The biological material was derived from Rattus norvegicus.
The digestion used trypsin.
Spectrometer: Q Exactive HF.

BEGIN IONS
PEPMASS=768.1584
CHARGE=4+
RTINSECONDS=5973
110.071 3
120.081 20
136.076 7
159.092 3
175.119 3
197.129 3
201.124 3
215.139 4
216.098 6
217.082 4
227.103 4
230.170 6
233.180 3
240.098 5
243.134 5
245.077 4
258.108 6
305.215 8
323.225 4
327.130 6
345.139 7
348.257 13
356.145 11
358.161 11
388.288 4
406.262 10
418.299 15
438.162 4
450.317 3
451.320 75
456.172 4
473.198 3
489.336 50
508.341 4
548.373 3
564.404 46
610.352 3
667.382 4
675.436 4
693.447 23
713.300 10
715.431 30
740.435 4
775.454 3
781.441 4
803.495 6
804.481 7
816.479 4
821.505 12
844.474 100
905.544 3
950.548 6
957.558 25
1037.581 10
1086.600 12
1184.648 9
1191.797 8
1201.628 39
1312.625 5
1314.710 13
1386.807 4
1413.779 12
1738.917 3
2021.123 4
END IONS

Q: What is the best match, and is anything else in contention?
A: (+304.21)-LAPEELEDLVQNTEFSEQELK(+304.21), probability 99%

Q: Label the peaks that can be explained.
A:
ion	m/z
b5	844.474
y1	451.320
b2	489.336
y2	564.404
b8	1201.628
b4	715.431
b6	957.558
y3	693.447
imm F	120.081
b1	418.299
b9	1314.710
b10	1413.779
b7	1086.600
y4	821.505
internal LED	358.161
internal PEE	356.145
y6	1037.581
internal PEELED	713.300
y7	1184.648
tag ion	305.215
y4-NH3	804.481
internal NTE	345.139
internal NTE-H2O	327.130
internal EQ	258.108
y4-H2O	803.495
internal NT	216.098
y5	950.548
internal EL	243.134
internal EQ-H2O	240.098
internal ED	245.077
internal PE	227.103
internal SE	217.082
y3-H2O	675.436
a5	816.479
internal EL-CO	215.139
b13-H2O	1738.917
internal QNTE	473.198

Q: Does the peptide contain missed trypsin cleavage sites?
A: Missed cleavages: none.